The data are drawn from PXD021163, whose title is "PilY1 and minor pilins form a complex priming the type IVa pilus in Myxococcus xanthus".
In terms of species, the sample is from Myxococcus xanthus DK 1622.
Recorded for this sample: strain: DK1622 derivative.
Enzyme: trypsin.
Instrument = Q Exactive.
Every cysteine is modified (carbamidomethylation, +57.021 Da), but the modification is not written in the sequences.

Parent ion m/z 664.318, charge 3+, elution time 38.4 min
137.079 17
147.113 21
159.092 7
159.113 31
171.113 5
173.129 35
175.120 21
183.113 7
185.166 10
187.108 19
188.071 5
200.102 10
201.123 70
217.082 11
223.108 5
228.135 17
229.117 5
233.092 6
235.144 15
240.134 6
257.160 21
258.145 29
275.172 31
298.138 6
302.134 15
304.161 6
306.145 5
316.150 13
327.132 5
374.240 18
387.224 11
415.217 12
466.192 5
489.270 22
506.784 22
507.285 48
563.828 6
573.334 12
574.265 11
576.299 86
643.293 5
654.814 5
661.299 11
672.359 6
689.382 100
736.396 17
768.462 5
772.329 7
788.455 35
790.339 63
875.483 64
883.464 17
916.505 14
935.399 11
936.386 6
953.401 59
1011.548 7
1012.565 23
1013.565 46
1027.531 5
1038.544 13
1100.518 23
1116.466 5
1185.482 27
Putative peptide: KNMEASEYYSVLSDVQK - 0.99
Elemental formula: C86H135N21O31S; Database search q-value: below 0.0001; From protein: Tetratricopeptide repeat protein (MXAN_2541, Q1D9B3); Order not shown by the fragments: K1-A5
Annotation: y1 +K = 147.113, y2 +Q = 275.172, y3 +V = 374.240, y4 +D = 489.270, y5 +S = 576.299, y6 +L = 689.382, y7 +V = 788.455, y8 +S = 875.483, y9 +Y = 1038.544, b5 = 574.265, b6 +S = 661.299, b7 +E = 790.339, b8 +Y = 953.401, b9 +Y = 1116.466, y2-H2O = 257.160, y2-NH3 = 258.145, y6-NH3 = 672.359, b6-H2O = 643.293, b7-H2O = 772.329, b8-H2O = 935.399, b8-NH3 = 936.386, b10-H2O = 1185.482, SV-CO internal = 159.113, LS-CO internal = 173.129, LS-H2O internal = 183.113, SV internal = 187.108, LS internal = 201.123, SE internal = 217.082, VQ internal = 228.135, LSD-H2O internal = 298.138, SDV internal = 302.134, LSD internal = 316.150, YY internal = 327.132, SVLS internal = 387.224, VLSD internal = 415.217